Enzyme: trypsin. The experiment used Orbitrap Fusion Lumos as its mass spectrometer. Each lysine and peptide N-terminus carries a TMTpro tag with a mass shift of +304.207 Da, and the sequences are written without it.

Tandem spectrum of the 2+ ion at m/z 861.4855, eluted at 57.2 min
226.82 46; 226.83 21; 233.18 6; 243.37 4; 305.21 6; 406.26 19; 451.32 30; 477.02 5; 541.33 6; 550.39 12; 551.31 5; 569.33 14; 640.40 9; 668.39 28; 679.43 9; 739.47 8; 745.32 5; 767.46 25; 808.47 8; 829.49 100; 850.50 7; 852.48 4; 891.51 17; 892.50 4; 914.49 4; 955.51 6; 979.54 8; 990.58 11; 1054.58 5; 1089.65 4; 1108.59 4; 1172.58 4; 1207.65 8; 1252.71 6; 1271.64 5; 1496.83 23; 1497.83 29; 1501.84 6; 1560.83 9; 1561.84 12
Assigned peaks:
- 451.32: y1 +K
- 550.39: y2 +V
- 679.43: y3 +E
- 808.47: y4 +E
- 955.51: y5 +M[+15.9949]
- 1054.58: y6 +V
- 406.26: b1 +T
- 569.33: b2 +Y
- 668.39: b3 +V
- 767.46: b4 +V
- 914.49: b5 +M[+15.9949]
- 1172.58: b7 +EE
- 1271.64: b8 +V
- 891.51: y5-CH4SO
- 990.58: y6-CH4SO
- 1089.65: y7-CH4SO
- 1252.71: y8-CH4SO
- 551.31: b2-H2O
- 850.50: b5-CH4SO
- 979.54: b6-CH4SO
- 1108.59: b7-CH4SO
- 1207.65: b8-CH4SO
- 541.33: a2
- 640.40: a3
- 739.47: a4
- 829.49: precursor-CH4SO(2+)
- 852.48: precursor-H2O(2+)
- 305.21: whole tag
First choice: TYVVM[+15.9949]EEVK
How sure: 0.99
Molecular formula: C65[13C]14H130N12[15N]4O23S
Theoretical neutral mass: 1720.9567 Da
Precursor mass error: -0.1 ppm
Explained intensity: 69%
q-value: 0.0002
Neutral mass: 1720.956 Da